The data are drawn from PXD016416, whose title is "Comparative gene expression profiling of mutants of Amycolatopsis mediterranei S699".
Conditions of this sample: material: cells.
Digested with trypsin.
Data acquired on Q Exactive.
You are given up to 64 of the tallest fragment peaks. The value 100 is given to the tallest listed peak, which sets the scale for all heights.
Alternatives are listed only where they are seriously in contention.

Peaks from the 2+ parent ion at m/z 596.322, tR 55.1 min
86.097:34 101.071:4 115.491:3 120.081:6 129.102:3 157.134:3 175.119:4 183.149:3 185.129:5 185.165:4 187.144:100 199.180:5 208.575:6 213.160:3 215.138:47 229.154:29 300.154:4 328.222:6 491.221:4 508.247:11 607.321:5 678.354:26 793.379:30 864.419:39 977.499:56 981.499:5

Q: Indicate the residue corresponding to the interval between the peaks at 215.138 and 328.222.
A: The peaks are 113.084 apart, matching leucine or isoleucine (L/I) with residue mass 113.084.

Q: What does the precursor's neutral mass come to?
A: It comes to 1190.629 Da, via (m/z − 1.00728) × 2.

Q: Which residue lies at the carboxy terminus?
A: Arginine, i.e. R.

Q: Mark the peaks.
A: y_1 +R 175.119 | y_4 +FGE 508.247 | y_5 +V 607.321 | y_6 +A 678.354 | y_7 +D 793.379 | y_8 +A 864.419 | y_9 +L 977.499 | b_2 +TI 215.138 | b_3 +L 328.222 | y_4-NH3 491.221 | a_2 187.144 | int(LA-CO) 157.134 | int(LA) 185.129 | int(LAD) 300.154 | Imm-L/I 86.097 | Imm-F 120.081

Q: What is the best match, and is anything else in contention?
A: TILADAVFGER - 0.99

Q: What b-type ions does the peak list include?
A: b2 and b3.

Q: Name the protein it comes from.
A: IclR family transcriptional regulator (RAM_08745, A0A9R0U724), residues 139 to 149.

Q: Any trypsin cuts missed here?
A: There are none.